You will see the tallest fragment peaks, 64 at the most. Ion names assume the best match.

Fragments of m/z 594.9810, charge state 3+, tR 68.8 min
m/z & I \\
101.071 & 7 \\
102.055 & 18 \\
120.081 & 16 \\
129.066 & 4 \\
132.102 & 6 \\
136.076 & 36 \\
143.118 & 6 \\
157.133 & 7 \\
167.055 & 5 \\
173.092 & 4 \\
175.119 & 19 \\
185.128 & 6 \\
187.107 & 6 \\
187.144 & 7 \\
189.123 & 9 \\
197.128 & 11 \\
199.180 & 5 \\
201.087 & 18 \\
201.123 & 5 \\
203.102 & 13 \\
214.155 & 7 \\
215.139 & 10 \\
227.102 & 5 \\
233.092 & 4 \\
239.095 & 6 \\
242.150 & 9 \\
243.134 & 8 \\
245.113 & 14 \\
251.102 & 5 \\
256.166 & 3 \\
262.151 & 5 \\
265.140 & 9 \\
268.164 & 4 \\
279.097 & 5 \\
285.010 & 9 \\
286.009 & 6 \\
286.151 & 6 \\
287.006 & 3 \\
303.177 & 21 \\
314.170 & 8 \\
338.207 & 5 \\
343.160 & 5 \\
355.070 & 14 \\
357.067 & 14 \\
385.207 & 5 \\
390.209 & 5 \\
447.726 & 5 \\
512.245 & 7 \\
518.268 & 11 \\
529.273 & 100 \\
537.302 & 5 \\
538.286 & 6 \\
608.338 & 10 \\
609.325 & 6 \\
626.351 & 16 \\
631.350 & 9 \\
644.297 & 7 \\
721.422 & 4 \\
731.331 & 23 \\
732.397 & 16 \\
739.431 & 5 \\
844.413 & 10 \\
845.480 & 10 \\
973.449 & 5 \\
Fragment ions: 101.071 [a1] | 102.055 [immonium E] | 157.133 [int AI-CO] | 173.092 [int EA-CO] | 175.119 [y1] | 185.128 [int AI] | 201.087 [int EA] | 201.123 [int LS] | 214.155 [a2] | 215.139 [int LE-CO] | 227.102 [int PE] | 242.150 [b2] | 243.134 [int LE] | 256.166 [int AAI] | 265.140 [y4++] | 286.151 [y2-NH3] | 303.177 [y2] | 314.170 [int LEA] | 338.207 [b3-NH3] | 385.207 [int LEAA] | 512.245 [y4-NH3] | 529.273 [y4] | 537.302 [b5-H2O] | 538.286 [b5-NH3] | 608.338 [b6-H2O] | 609.325 [b6-NH3] | 626.351 [b6] | 644.297 [y5] | 721.422 [b7-H2O] | 731.331 [y6] | 739.431 [b7] | 844.413 [y7] | 973.449 [y8]
Possible peptides:
1. QLLEAAIAELSDPEQR	99%
Modified residues: none | Chemical formula: C76H127N21O28 | Precursor mass error: +2.9 ppm | Explained intensity: 59% | Cleavages seen: 10 of 15 | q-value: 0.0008 | Taxon: Synechococcus elongatus | Observed mass: 1781.921 Da | Residues the ladder does not order: Q1-L2, L3-A6, P13-E14

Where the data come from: The sample was obtained from Synechococcus elongatus PCC 7942 = FACHB-805. The sample was digested using trypsin. Tandem mass spectra were obtained on Q Exactive.